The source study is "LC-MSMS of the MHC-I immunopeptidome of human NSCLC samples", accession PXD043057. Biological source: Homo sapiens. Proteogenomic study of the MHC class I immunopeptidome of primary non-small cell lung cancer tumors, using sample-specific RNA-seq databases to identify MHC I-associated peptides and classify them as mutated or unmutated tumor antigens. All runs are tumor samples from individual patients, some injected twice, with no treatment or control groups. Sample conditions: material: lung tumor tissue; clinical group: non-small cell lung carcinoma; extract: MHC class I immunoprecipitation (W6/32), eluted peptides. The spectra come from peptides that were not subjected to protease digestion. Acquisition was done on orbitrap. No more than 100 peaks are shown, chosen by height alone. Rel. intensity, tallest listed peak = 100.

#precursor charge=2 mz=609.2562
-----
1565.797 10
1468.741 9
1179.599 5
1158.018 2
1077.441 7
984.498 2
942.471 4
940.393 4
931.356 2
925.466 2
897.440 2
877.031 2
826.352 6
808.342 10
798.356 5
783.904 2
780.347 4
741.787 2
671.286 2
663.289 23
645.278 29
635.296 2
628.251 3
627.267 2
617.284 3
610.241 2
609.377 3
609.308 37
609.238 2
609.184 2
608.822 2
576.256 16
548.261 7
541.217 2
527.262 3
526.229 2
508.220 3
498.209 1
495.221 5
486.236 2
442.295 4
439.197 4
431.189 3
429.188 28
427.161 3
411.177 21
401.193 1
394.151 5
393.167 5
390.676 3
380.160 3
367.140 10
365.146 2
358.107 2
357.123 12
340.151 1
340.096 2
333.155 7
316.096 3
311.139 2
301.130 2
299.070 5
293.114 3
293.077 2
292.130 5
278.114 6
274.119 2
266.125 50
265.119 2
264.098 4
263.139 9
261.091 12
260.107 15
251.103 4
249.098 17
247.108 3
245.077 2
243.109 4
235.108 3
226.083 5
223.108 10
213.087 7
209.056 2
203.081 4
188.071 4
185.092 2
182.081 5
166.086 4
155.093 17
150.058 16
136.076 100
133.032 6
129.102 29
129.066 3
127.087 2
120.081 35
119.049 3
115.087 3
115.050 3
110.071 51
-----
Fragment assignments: y1 (150.058), y2 (278.114), b2 (266.125), b3 (429.188), b4 (576.256), b5 (663.289), b6 (826.352), b7 (940.393), y2-H2O (260.107), y2-NH3 (261.091), b2-NH3 (249.098), b3-H2O (411.177), b5-H2O (645.278), b6-H2O (808.342), a3 (401.193), a4 (548.261), a5 (635.296), a6 (798.356), int SY-CO (223.108), int FS (235.108), int NQ (243.109), int SY (251.103), int QY (292.130), int YF (311.139), int SYN (365.146), int QYF (439.197), int QYFS (526.229), Imm-H (110.071), Imm-F (120.081), Imm-Y (136.076)
Peptide: HQYFSYNQM (prob. 0.99)
Mods: none | Molecular formula: C55H72N14O16S | Precursor mass error: +0.6 ppm | Bond coverage: 7 of 8 | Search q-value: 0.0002 | Neutral mass: 1216.498 Da | Order not fixed by the main ion series: H1-Q2